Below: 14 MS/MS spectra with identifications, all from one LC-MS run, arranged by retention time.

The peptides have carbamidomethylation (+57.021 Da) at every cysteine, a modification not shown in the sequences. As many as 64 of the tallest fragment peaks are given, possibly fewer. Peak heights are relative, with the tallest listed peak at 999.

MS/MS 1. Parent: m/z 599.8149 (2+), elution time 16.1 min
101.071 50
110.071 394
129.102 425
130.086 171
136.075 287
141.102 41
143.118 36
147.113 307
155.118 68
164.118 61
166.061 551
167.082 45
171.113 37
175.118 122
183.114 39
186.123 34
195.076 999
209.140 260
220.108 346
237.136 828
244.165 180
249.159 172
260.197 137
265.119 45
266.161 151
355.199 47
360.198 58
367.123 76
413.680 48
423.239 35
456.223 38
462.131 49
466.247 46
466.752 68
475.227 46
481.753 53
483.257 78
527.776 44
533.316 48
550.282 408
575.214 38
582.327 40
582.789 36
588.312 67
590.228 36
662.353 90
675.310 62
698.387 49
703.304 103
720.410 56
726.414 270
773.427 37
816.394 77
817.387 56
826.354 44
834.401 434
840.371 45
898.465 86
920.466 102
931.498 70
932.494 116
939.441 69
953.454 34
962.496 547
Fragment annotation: Imm-H (110.071), y1-H2O (129.102), y1-NH3 (130.086), y1 (147.113), internal KG (186.123), a2 (209.140), b2 (237.136), y2 (260.197), internal HK (266.161), b7^2 (413.680), internal GDEC (462.131), y8^2 (481.753), y4 (533.316), y9^2 (550.282), y5 (662.353), y7-H2O (816.394), y7-NH3 (817.387), b7 (826.354), y7 (834.401), b8 (939.441), y8 (962.496)
Match: VHKGDECILK - 99%
Mods: only the fixed ones; Share of listed intensity explained: 49%

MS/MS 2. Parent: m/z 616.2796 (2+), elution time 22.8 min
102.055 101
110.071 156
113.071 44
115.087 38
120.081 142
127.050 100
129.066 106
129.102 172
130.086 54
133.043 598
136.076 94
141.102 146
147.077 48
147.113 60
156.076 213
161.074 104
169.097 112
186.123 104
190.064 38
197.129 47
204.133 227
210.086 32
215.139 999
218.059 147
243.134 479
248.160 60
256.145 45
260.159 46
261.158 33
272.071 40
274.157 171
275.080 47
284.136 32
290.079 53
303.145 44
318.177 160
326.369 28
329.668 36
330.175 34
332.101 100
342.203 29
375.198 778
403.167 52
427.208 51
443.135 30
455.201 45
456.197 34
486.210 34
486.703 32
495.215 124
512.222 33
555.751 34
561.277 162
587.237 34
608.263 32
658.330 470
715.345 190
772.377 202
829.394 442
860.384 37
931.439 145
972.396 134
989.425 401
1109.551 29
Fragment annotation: Imm-E (102.055), Imm-C(cam) (133.043), y2-H2O (186.123), internal CG-CO (190.064), y2 (204.133), a2 (215.139), internal CG (218.059), b2 (243.134), internal PW-CO (256.145), internal EC-H2O (272.071), internal CGG (275.080), internal PW (284.136), internal EC (290.079), y3 (318.177), y6^2 (329.668), internal CGGG (332.101), y4 (375.198), b3 (403.167), internal PWGN (455.201), y10-NH3^2 (486.703), y10^2 (495.215), y5 (561.277), y6 (658.330), y7 (715.345), y8 (772.377), y9 (829.394), y10-NH3 (972.396), y10 (989.425)
Match: LECGGGPWGNKG - 99%
Mods: only the fixed ones; Share of listed intensity explained: 71%

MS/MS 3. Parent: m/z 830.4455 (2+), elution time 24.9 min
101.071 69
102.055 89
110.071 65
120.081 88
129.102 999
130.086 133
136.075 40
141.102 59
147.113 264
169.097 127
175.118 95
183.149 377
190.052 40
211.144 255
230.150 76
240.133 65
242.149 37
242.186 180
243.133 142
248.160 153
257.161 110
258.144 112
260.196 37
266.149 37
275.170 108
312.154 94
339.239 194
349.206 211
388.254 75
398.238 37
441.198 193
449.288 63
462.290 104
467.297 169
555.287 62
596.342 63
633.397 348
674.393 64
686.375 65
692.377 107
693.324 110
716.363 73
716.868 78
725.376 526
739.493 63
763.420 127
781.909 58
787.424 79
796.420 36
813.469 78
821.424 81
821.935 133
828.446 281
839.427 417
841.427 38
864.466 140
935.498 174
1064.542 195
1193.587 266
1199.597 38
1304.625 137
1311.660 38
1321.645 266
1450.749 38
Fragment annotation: Imm-Q (101.071), Imm-E (102.055), y1-H2O (129.102), y1-NH3 (130.086), y1 (147.113), a2 (183.149), b2 (211.144), y2-H2O (230.150), internal LK (242.186), internal EL (243.133), y2 (248.160), internal KQ (257.161), b3 (339.239), y3 (349.206), b4-H2O (449.288), y4 (462.290), b4 (467.297), b5 (596.342), y6 (692.377), y13-H2O^2 (716.363), y13-NH3^2 (716.868), b6 (725.376), y7 (763.420), y14^2 (781.909), b7 (796.420), precursor-H2O^2 (821.424), precursor-NH3^2 (821.935), y8 (864.466), y9 (935.498), y10 (1064.542), y11 (1193.587), y12-NH3 (1304.625), b12 (1311.660), y12 (1321.645)
Match: PLKQEEATATELTTK - 99%
Mods: none; Share of listed intensity explained: 67%

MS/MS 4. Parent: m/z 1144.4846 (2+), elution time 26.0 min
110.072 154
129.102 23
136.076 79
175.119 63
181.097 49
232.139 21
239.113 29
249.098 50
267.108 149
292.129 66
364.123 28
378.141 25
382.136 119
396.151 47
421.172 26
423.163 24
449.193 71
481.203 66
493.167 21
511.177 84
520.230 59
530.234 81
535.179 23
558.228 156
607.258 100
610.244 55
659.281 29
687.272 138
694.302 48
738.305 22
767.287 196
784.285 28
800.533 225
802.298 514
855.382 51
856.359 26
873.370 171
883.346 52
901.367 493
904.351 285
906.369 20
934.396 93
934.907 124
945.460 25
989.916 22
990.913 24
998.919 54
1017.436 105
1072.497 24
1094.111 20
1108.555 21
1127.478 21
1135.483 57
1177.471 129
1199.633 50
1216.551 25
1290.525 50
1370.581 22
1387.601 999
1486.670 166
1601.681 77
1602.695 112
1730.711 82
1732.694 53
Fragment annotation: Imm-H (110.072), Imm-Y (136.076), y1 (175.119), y2 (232.139), internal EH-CO (239.113), internal EH-H2O (249.098), internal EH (267.108), b2 (292.129), internal HED-H2O (364.123), internal EHE-H2O (378.141), internal HED (382.136), internal EHE (396.151), b3 (421.172), y4 (449.193), internal HEDV (481.203), internal EHED (511.177), y5 (520.230), a4 (530.234), b4 (558.228), y6 (607.258), a5 (659.281), b5 (687.272), y12^2 (694.302), y7 (767.287), b6-H2O (784.285), b6 (802.298), a7 (873.370), b7-H2O (883.346), b7 (901.367), y8 (904.351), y16^2 (934.396), y17-H2O^2 (989.916), y17^2 (998.919), y9 (1017.436), precursor-H2O^2 (1135.483), y10 (1177.471), y11 (1290.525), y12-NH3 (1370.581), y12 (1387.601), y13 (1486.670), y14 (1601.681), y14 iso1 (1602.695), y15 (1730.711)
Match: YQEHEDVPICIHCSAGCGR - 99%
Mods: only the fixed ones; Share of listed intensity explained: 85%

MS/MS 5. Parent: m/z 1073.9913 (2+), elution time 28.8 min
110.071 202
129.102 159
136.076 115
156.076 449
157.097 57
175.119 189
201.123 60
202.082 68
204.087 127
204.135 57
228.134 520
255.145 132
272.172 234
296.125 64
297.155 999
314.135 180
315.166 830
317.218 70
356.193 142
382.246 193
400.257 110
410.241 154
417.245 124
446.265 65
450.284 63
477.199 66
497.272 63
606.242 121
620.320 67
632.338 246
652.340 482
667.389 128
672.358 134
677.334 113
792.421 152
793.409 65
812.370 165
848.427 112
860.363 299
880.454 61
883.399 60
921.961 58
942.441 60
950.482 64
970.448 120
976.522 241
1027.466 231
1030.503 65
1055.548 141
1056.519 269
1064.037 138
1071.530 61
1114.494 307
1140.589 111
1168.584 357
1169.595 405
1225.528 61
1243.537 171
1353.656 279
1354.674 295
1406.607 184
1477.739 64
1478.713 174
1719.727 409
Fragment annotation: Imm-H (110.071), Imm-Y (136.076), y1 (156.076), internal SL (201.123), internal NS (202.082), b2 (228.134), y2 (255.145), internal PSE-H2O (296.125), b3-H2O (297.155), internal PSE (314.135), b3 (315.166), y3 (356.193), b4-H2O (410.241), internal PSEY (477.199), internal PAQTV (497.272), internal PSEYE (606.242), y6 (652.340), y7 (812.370), y16^2 (860.363), y8 (883.399), y9 (970.448), y10 (1027.466), y11 (1114.494), y12-H2O (1225.528), y12 (1243.537), y13 (1406.607), y16 (1719.727)
Match: LNSLPSEYESGSACPAQTVH - 99%
Mods: only the fixed ones; Share of listed intensity explained: 56%

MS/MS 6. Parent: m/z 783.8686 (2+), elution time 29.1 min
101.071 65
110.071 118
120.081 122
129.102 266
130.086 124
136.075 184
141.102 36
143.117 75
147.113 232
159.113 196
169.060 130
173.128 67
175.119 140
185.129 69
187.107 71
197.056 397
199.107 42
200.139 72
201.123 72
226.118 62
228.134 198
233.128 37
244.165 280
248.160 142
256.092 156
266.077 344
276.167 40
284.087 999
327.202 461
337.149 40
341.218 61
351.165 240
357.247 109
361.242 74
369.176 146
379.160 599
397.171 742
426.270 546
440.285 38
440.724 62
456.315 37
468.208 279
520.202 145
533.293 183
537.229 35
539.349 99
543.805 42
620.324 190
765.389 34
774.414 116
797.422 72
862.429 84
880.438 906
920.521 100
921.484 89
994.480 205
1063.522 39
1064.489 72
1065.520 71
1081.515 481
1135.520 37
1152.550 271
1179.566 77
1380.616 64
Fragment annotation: y1-H2O (129.102), y1-NH3 (130.086), Imm-Y (136.075), y1 (147.113), internal SL-CO (173.128), internal LA (185.129), b2-H2O (197.056), internal SL (201.123), y2 (248.160), b3-H2O (284.087), y3 (361.242), b4-H2O (397.171), y8^2 (440.724), b5-H2O (468.208), internal PYSGD (520.202), y5 (533.293), y6 (620.324), y8-H2O (862.429), y8 (880.438), y9 (994.480), y10-NH3 (1064.489), y10 (1081.515), y11-NH3 (1135.520), y11 (1152.550)
Match: [Acetyl]-DGSLASNPYSGDLTK - 99%
Mods: acetylation on the N-terminus; Share of listed intensity explained: 54%

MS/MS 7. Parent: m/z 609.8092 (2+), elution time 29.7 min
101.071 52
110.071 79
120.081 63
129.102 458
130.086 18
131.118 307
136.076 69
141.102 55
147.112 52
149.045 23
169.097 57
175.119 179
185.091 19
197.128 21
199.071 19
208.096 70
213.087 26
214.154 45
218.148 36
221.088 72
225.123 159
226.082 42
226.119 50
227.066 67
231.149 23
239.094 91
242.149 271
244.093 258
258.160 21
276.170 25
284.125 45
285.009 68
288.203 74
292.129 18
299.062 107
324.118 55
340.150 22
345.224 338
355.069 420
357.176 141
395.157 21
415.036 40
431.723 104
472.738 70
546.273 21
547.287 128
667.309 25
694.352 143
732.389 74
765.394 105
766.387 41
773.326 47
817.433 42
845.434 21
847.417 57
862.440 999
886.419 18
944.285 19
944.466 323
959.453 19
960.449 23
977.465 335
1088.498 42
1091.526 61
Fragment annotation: Imm-Q (101.071), Imm-F (120.081), internal PA-CO (141.102), internal PA (169.097), y1 (175.119), internal DP-CO (185.091), internal DP (213.087), a2 (214.154), b2-NH3 (225.123), b2 (242.149), internal QD (244.093), internal DPA (284.125), y2 (288.203), b3-NH3 (340.150), y3 (345.224), b3 (357.176), y8^2 (431.723), y5 (547.287), y6 (694.352), y7 (765.394), y8 (862.440), y9-H2O (959.453), y9-NH3 (960.449), y9 (977.465), y10-NH3 (1088.498)
Match: IQDPAFSDGIR - 99%
Mods: none; Share of listed intensity explained: 55%

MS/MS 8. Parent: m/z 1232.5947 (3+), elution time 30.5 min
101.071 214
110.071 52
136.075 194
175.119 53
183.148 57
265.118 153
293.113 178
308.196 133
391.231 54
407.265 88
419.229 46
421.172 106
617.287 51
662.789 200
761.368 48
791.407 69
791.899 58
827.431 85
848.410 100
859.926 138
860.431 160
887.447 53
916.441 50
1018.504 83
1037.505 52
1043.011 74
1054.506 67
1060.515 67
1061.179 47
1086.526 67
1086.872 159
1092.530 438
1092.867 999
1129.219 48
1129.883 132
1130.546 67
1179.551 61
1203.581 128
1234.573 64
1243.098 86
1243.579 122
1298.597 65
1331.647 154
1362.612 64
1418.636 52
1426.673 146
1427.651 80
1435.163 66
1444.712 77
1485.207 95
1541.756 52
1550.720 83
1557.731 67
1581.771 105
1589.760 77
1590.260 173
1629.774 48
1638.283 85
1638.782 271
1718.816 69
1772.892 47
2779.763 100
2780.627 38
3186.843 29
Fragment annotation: Imm-Q (101.071), Imm-H (110.071), Imm-Y (136.075), y1 (175.119), a2 (265.118), b2 (293.113), internal PPL (308.196), internal PPLV (407.265), b3 (421.172), y7 (761.368), y15^2 (791.407), b7 (827.431), y8 (848.410), y16^2 (859.926), y16^2 iso1 (860.431), y10 (1018.504), y31^3 (1092.530), y31^3 iso1 (1092.867), y12 (1203.581), y24-NH3^2 (1234.573), y24^2 (1243.098), y25-NH3^2 (1298.597), y13 (1331.647), y26-NH3^2 (1362.612), y27-NH3^2 (1426.673), y27^2 (1435.163), y14 (1444.712), y15 (1581.771), y30^2 (1589.760), y30^2 iso1 (1590.260), y31-NH3^2 (1629.774), y31^2 (1638.283), y31^2 iso1 (1638.782)
Match: YEQPPLVQQQGAGSEHIDHHIQGQGLSGQGLCAR - 90%
Mods: only the fixed ones; Share of listed intensity explained: 69%

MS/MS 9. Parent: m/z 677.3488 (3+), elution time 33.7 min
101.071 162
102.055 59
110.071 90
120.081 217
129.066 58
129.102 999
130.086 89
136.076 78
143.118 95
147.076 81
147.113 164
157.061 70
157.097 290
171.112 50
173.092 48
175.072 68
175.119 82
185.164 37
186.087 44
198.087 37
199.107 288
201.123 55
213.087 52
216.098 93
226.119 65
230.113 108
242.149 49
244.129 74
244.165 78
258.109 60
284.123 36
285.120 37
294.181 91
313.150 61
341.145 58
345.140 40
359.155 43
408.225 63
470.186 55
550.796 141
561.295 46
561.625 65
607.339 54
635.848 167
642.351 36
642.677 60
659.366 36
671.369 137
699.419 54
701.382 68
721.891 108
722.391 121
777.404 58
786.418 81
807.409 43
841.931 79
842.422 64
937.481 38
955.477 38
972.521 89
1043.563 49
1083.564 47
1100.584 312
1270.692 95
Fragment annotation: Imm-Q (101.071), Imm-E (102.055), Imm-H (110.071), Imm-F (120.081), internal AG (129.066), a2 (129.102), internal GI-CO (143.118), internal SS-CO (147.076), internal SS-H2O (157.061), b2 (157.097), internal GI (171.112), internal TA (173.092), internal SS (175.072), internal SQ-H2O (198.087), internal SQ (216.098), b3-H2O (226.119), internal TAG (230.113), internal AGI (242.149), b3 (244.129), internal QE (258.109), b4-H2O (313.150), internal QET-H2O (341.145), internal SQE (345.140), internal QET (359.155), y11^2 (550.796), y12^2 (607.339), y13^2 (635.848), y14^2 (671.369), y15^2 (721.891), y15^2 iso1 (722.391), y16-H2O^2 (777.404), y16^2 (786.418), y17-NH3^2 (841.931), y19^2 (937.481), y9 (972.521), y10 (1043.563), y11-NH3 (1083.564), y11 (1100.584), y13 (1270.692)
Match: GVSSQETAGIGASAHLVNFKG - 99%
Mods: none; Share of listed intensity explained: 72%

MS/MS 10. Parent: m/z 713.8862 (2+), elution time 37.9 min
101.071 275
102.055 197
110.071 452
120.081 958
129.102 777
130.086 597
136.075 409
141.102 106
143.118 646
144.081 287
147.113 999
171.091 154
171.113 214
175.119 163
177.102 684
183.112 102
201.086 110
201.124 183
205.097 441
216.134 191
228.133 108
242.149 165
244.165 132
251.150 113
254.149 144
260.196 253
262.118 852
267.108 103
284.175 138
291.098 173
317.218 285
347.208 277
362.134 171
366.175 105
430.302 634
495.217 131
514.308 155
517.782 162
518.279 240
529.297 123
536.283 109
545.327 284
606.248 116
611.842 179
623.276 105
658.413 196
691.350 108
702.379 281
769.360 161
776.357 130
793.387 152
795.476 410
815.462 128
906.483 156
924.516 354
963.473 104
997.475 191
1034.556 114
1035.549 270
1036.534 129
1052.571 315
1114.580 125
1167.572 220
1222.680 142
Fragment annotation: Imm-Q (101.071), Imm-E (102.055), Imm-H (110.071), Imm-F (120.081), y1-H2O (129.102), y1-NH3 (130.086), internal GI-CO (143.118), y1 (147.113), internal GI (171.113), a2 (177.102), b2 (205.097), internal IQ (242.149), internal HI (251.150), y2 (260.196), b3 (262.118), internal EH (267.108), y3 (317.218), internal HID (366.175), y4 (430.302), internal EHID (495.217), y9-H2O^2 (517.782), y9-NH3^2 (518.279), y5 (545.327), y11^2 (611.842), y6 (658.413), b7 (769.360), y7 (795.476), y8 (924.516), b9 (997.475), y9-H2O (1034.556), y9-NH3 (1035.549), y9 (1052.571), b11 (1167.572), y11 (1222.680)
Match: GFGIQEHIDLGIK - 99%
Mods: none; Share of listed intensity explained: 72%

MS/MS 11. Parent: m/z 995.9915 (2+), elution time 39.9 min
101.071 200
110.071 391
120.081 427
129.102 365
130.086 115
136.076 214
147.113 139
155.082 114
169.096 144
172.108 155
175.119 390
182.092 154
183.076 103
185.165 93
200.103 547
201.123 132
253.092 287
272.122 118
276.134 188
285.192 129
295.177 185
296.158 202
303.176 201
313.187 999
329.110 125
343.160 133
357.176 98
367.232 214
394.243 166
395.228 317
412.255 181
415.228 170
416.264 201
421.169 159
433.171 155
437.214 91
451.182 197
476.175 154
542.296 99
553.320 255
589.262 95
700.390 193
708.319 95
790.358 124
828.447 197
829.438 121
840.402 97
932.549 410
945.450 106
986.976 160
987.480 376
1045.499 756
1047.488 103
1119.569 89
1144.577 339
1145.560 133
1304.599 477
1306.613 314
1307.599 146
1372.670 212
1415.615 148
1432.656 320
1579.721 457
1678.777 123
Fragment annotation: a1 (101.071), Imm-H (110.071), Imm-F (120.081), a2 (172.108), y1 (175.119), b2-H2O (182.092), b2-NH3 (183.076), b2 (200.103), internal FQ (276.134), a3 (285.192), b3-H2O (295.177), b3-NH3 (296.158), y2 (303.176), b3 (313.187), b4-H2O (394.243), b4-NH3 (395.228), b4 (412.255), y3 (416.264), b5-NH3 (542.296), y4 (553.320), y5 (700.390), y12-NH3^2 (708.319), y13^2 (790.358), y7 (828.447), precursor-H2O^2 (986.976), precursor-NH3^2 (987.480), y9 (1045.499), y10 (1144.577), y11 (1304.599), y12 (1432.656), y13 (1579.721)
Match: QALVFQCVGCGAFHLQR - 99%
Mods: only the fixed ones; Share of listed intensity explained: 63%

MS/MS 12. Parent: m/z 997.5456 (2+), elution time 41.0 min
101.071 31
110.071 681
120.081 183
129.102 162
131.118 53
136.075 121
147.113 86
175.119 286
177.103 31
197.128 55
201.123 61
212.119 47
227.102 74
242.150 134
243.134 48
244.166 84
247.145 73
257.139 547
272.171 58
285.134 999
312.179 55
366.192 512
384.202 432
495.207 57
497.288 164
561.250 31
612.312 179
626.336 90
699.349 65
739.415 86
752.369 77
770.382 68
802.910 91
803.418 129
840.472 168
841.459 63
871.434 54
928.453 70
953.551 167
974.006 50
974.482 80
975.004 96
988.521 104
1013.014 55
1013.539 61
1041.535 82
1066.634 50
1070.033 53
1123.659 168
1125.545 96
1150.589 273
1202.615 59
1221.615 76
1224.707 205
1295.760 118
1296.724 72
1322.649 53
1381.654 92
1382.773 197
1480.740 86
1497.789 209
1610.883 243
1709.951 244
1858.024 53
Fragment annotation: Imm-H (110.071), Imm-F (120.081), y1 (175.119), internal LS (201.123), internal FV (247.145), a2 (257.139), b2 (285.134), y2 (312.179), b3-H2O (366.192), b3 (384.202), b4 (497.288), b5 (612.312), y5 (626.336), b6 (699.349), y6 (739.415), b7-H2O (752.369), b7 (770.382), y7 (840.472), b8 (871.434), b9 (928.453), y8 (953.551), a10 (1013.539), b10 (1041.535), y9 (1066.634), y10 (1123.659), y11 (1224.707), y13 (1382.773), y14 (1497.789), y15 (1610.883), y16 (1709.951)
Match: HFVIDSATGIITLSNLHR - 99%
Mods: none; Share of listed intensity explained: 70%

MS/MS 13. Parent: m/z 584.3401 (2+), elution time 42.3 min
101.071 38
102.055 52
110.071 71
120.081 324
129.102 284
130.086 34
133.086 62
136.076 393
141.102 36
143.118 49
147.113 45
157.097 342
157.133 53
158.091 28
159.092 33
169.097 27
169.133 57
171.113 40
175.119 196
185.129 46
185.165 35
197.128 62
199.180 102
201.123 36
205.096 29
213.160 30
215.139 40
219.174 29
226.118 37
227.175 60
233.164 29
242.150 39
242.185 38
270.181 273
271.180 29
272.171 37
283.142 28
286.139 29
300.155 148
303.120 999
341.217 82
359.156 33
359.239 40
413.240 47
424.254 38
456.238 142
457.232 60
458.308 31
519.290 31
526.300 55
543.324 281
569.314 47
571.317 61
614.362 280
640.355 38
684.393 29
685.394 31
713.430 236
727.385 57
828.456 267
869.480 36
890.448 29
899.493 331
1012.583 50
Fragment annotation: y1-NH3 (158.091), y1 (175.119), internal ADV (286.139), internal IAD (300.155), y3 (359.239), y5-NH3 (526.300), y5 (543.324), y6 (614.362), y7 (713.430), y8 (828.456), y9 (899.493), y10 (1012.583)
Match: [Acetyl]-LIADVAPSAIR - 99%
Mods: acetylation on the N-terminus; Share of listed intensity explained: 29%

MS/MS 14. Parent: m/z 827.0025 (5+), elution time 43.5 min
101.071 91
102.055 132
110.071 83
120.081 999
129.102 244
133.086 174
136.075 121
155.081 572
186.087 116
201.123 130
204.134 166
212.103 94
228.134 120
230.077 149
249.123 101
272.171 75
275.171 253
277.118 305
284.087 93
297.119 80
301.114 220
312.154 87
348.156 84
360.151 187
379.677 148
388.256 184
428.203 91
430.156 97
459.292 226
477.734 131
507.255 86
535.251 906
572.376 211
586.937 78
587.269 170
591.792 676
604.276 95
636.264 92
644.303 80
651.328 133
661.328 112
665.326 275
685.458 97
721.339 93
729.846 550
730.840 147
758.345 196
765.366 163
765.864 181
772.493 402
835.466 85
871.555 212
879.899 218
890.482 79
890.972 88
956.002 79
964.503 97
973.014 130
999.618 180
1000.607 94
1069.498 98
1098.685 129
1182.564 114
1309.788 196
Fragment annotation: Imm-Q (101.071), Imm-E (102.055), Imm-F (120.081), y1-H2O (129.102), Imm-Y (136.075), y2 (204.134), y3 (275.171), internal AND (301.114), internal PVD (312.154), internal FEA (348.156), y4 (388.256), internal EAND (430.156), y5 (459.292), y6 (572.376), y7 (685.458), y8 (772.493), y9 (871.555), y10 (999.618), y11 (1098.685), y13-H2O (1309.788)
Match: [Carbamyl]-KAMVSYGMNPVDLFEANDLFESGNMTQVQVSLLALAGK - 90%
Mods: carbamylation on the N-terminus; Share of listed intensity explained: 36%

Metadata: organism=Homo sapiens. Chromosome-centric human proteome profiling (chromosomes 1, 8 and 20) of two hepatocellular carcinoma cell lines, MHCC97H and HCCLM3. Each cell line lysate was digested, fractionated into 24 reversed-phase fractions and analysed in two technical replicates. Conditions of this sample: run type: fraction series; strain: MHCC97H; material: cells; health: hepatocellular carcinoma; method: Q Exactive, data-dependent LC-MS/MS. The data were collected using HCD fragmentation.